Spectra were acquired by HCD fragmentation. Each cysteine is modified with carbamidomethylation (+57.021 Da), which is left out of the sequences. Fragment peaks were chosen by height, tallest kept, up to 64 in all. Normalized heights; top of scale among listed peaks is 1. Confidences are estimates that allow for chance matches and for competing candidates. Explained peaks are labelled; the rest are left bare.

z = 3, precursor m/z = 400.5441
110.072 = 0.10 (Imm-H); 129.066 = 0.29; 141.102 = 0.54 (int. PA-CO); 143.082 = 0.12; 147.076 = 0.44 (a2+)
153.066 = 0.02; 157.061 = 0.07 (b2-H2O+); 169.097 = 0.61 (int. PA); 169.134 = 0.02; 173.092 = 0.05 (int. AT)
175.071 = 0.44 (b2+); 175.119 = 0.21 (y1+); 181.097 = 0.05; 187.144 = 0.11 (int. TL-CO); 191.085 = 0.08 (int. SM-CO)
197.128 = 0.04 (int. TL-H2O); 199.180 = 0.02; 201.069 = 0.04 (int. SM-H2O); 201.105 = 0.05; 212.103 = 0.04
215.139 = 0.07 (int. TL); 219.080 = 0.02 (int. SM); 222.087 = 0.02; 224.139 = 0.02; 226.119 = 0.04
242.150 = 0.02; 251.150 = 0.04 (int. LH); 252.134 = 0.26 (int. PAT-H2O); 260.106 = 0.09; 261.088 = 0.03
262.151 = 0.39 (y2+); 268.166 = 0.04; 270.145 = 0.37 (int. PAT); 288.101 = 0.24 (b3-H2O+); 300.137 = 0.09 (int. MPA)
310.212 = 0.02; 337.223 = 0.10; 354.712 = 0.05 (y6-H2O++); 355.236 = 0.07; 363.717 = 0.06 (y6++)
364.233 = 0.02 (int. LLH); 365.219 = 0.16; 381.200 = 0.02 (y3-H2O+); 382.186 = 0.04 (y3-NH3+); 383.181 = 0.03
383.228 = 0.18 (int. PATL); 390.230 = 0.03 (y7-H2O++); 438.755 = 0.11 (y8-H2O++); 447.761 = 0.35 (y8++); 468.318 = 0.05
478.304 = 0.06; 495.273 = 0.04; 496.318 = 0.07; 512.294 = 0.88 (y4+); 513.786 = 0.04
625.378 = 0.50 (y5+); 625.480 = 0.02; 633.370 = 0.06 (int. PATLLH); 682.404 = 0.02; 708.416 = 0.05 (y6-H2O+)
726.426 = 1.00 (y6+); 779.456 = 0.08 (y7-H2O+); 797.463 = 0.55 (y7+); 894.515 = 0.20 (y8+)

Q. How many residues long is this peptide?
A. The peptide is 11 residues long.

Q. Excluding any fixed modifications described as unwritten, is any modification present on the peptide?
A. The answer is no.

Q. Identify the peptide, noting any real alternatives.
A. SSMPATLLHSR, 99%

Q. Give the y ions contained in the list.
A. y1, y2, y4, y5, y6, y7 and y8.

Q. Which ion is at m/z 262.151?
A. That peak, m/z 262.151, is y2+: the last 2 residues (SR), charge 1+.